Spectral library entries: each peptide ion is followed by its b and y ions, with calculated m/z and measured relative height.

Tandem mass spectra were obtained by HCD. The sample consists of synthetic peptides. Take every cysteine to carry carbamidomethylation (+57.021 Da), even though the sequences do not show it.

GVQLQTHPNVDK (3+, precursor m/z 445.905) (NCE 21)
147.113/20% y1
157.097/35% b2
262.140/4% y2
285.156/15% b3
286.656/3% y5^2+
398.240/3% b4
405.709/11% y7^2+
469.738/10% y8^2+
526.280/70% y9^2+
572.304/17% y5
590.309/100% y10^2+
709.363/5% y6
810.410/7% y7
938.469/5% y8

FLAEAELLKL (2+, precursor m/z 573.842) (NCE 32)
132.102/4% y1
260.197/31% y2
261.160/48% b2
332.197/9% b3
373.281/12% y3
461.239/3% b4
486.365/8% y4
615.408/6% y5
661.319/4% b6
686.445/21% y6
774.403/2% b7
815.487/18% y7
886.524/100% y8
999.608/15% y9

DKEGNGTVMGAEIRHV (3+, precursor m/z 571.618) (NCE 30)
118.086/9% y1
244.129/12% b2
255.145/9% y2
327.190/5% y5^2+
351.656/4% b7^2+
362.709/8% y6^2+
373.172/8% b3
391.219/20% y7^2+
411.246/12% y3
456.740/40% y8^2+
506.274/6% y9^2+
524.330/23% y4
601.258/5% b6
653.373/28% y5
670.841/17% y13^2+
702.305/18% b7
724.410/19% y6
735.362/34% y14^2+
781.432/100% y7
798.383/7% b15^2+
801.374/29% b8
912.472/51% y8
1011.540/8% y9
1060.473/4% b11

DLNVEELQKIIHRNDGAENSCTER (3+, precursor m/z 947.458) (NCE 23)
175.119/11% y1
343.161/18% b3
442.230/12% b4
704.797/18% y12^2+
773.327/15% y13^2+
829.869/22% y14^2+
886.411/17% y15^2+
909.479/100% b15^2+
941.457/80% b8
950.458/20% y16^2+
1014.487/15% y17^2+
1023.416/29% y9
1071.029/14% y18^2+
1135.551/11% y19^2+
1200.072/30% y20^2+
1295.721/12% b11

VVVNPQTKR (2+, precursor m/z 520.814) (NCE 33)
175.119/10% y1
199.144/68% b2
298.213/12% b3
303.214/2% y2
315.190/25% y5^2+
372.212/17% y6^2+
404.262/3% y3
412.255/4% b4
421.746/27% y7^2+
471.280/14% y8^2+
532.320/4% y4
629.373/97% y5
743.416/66% y6
842.484/100% y7
941.553/7% y8

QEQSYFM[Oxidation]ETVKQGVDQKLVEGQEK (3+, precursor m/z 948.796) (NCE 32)
147.113/38% y1
258.108/75% b2
276.155/23% y2
386.167/28% b3
461.235/100% y4
529.796/15% y9^2+
587.309/12% y10^2+
590.278/91% y5
665.354/20% y12^2+
689.346/81% y6
729.383/14% y13^2+
793.431/59% y14^2+
802.430/75% y7
842.965/28% y15^2+
893.489/20% y16^2+
930.525/37% y8
958.010/25% y17^2+
1031.528/42% y18^2+
1058.584/48% y9
1105.062/54% y19^2+
1173.611/47% y10
1186.594/28% y20^2+
1230.110/35% y21^2+
1329.701/55% y12
1457.759/14% y13
1684.923/15% y15

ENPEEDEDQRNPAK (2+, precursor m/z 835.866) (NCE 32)
147.113/6% y1
218.150/1% y2
244.093/10% b2
315.203/13% y3
341.146/1% b3
429.246/4% y4
470.188/1% b4
479.241/2% y8^2+
536.755/2% y9^2+
585.347/4% y5
599.231/1% b5
601.276/5% y10^2+
665.797/2% y11^2+
678.769/2% b11^2+
713.405/19% y6
714.323/100% y12^2+
727.295/1% b12^2+
762.813/3% b13^2+
771.345/12% y13^2+
828.432/6% y7
843.300/2% b7
957.475/10% y8
1072.502/13% y9
1201.544/9% y10
1242.487/2% b10
1330.587/4% y11
1356.530/4% b11
1427.640/9% y12
1524.620/2% b13

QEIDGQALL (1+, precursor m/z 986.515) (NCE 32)
245.186/6% y2
258.108/100% b2
316.223/3% y3
371.193/56% b3
444.282/4% y4
486.219/19% b4
543.241/46% b5
616.330/3% y6
671.299/21% b6
729.414/4% y7
742.337/42% b7
855.421/13% b8